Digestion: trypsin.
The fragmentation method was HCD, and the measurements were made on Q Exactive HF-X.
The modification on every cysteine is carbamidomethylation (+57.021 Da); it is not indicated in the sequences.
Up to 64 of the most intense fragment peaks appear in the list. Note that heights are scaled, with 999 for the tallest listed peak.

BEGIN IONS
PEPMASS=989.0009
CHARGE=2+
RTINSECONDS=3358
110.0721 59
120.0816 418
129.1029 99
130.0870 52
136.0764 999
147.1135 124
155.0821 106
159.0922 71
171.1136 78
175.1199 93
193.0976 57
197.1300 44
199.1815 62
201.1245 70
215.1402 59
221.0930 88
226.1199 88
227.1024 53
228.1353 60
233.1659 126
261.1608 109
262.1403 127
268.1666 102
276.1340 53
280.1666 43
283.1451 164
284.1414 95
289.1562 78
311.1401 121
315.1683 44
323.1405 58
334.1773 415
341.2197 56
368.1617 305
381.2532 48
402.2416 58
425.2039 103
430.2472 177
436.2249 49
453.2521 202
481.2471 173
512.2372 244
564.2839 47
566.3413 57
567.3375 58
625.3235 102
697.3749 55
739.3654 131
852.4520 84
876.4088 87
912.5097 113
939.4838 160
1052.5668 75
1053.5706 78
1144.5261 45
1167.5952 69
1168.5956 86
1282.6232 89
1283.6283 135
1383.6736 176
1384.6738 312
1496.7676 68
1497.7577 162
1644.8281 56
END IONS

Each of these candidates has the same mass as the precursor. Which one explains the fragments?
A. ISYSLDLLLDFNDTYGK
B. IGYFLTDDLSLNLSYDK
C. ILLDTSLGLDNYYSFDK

Which one? B, IGYFLTDDLSLNLSYDK.

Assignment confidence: 99%
Matched peaks: 136.0764 [imm Y], 120.0816 [imm F], 334.1773 [b3], 368.1617 [int GYF], 512.2372 [y4], 453.2521 [a4], 1383.6736 [y12], 481.2471 [b4], 283.1451 [int YF-CO], 939.4838 [y8], 1283.6283 [y11 isotope], 739.3654 [y6], 262.1403 [y2], 233.1659 [int FL-CO], 147.1135 [y1], 311.1401 [int YF], 261.1608 [int FL], 425.2039 [y3], 625.3235 [y5], 129.1029 [y1-H2O], 1282.6232 [y11], 221.0930 [int GY], 1168.5956 [y10 isotope], 852.4520 [y7], 171.1136 [b2], 1053.5706 [y9 isotope], 1052.5668 [y9], 201.1245 [int LS], 1167.5952 [y10], 1496.7676 [y13], 228.1353 [int LN], 215.1402 [int LT], 193.0976 [int GY-CO], 341.2197 [int LNL], 130.0870 [y1-NH3], 315.1683 [int SLN], 197.1300 [int LT-H2O]